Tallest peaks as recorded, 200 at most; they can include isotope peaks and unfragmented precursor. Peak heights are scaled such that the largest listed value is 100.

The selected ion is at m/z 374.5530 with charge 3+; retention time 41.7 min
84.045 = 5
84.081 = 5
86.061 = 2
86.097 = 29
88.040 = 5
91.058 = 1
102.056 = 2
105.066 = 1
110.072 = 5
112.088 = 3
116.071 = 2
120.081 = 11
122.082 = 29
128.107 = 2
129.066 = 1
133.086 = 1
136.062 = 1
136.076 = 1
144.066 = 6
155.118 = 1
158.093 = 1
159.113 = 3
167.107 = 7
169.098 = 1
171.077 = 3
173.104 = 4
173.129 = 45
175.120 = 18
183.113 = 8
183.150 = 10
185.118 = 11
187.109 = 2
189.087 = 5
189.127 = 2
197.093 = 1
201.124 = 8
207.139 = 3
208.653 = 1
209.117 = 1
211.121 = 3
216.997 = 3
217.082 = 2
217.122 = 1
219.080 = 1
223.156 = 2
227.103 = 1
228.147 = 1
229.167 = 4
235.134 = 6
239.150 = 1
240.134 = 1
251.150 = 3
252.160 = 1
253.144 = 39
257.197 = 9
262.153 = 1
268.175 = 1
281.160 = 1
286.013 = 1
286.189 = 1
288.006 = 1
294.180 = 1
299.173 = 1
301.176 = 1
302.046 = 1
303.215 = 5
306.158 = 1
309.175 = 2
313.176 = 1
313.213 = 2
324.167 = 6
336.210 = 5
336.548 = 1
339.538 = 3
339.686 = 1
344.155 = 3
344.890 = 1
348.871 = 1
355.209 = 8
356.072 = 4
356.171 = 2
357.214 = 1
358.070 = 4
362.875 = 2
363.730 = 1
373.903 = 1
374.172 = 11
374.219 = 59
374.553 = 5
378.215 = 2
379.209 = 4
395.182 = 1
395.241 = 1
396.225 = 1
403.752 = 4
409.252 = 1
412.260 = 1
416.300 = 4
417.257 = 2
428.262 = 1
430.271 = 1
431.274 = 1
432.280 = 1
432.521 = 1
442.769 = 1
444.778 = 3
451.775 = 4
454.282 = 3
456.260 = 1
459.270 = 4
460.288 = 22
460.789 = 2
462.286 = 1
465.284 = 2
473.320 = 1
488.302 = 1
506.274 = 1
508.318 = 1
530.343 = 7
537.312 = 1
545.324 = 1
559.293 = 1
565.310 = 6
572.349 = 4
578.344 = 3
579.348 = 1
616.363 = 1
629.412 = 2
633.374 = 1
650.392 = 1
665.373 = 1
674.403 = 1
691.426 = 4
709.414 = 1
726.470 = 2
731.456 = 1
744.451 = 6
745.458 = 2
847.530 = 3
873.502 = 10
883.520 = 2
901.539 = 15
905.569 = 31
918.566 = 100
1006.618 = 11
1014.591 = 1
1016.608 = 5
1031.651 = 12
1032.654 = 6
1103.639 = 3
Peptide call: DTVRSFLKR (98%)
Mass error: +1.7 ppm
Cleavages seen: 6 of 8
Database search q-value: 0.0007
Protein: Tubulin-folding cofactor B (TBCB, Q99426)
Taxon: Homo sapiens
Stretches of unproven order: R4-F6
Marked peaks: 84.081 imm. K-NH3 | 86.097 imm. L/I | 88.040 a1+ | 112.088 imm. R-NH3 | 120.081 imm. F | 158.093 y1-NH3+ | 175.120 y1+ | 189.087 a2+ | 208.653 y3++ | 217.082 b2+ | 286.189 y2-NH3+ | 303.215 y2+ | 336.210 y8+++ | 336.548 y8+++ M+1 | 374.553 p+++ | 395.241 y6-NH3++ | 403.752 y6++ | 416.300 y3+ | 444.778 y7-NH3++ | 633.374 y5-NH3+ | 905.569 y7+ | 1006.618 y8+

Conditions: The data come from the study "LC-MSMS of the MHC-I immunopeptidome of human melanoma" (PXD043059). Species: Homo sapiens. Recorded for this sample: extract: MHC class I immunoprecipitated peptides. No enzymatic digestion preceded the measurement of these peptides. For these measurements the instrument was orbitrap.